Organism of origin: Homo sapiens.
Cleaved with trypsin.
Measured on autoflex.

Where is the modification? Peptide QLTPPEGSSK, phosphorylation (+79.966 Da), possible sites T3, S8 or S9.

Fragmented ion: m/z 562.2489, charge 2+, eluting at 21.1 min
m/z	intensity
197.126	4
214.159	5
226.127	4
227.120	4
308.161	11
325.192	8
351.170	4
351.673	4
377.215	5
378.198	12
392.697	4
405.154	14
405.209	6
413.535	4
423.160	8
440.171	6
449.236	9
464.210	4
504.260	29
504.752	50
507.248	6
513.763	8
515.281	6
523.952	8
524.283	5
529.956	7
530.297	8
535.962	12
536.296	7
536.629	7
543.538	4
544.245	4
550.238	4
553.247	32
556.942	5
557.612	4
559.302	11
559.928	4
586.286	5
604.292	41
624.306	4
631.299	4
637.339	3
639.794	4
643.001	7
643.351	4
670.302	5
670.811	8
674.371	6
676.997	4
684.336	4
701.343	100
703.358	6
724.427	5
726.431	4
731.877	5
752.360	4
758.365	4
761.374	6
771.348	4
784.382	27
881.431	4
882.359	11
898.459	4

The evidence from y4 at 378.198, y6 at 604.292 and y7 at 701.343 fits T3 and not S8. The modification must be on T3, not on S9, to fit y4 at 378.198, y6 at 604.292 and y7 at 701.343. Answer: T3 (QLT(ph)PPEGSSK).

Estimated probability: 0.99
What each peak is:
214.16,a2
325.19,b3-H3PO4
351.17,y7++
378.20,y4
392.70,y8-H3PO4++
405.15,b3-H2O
423.16,b3
449.24,y9-H3PO4++
507.25,y5
553.25,prec-H2O++
586.29,y6-H2O
604.29,y6
701.34,y7
784.38,y8-H3PO4
882.36,y8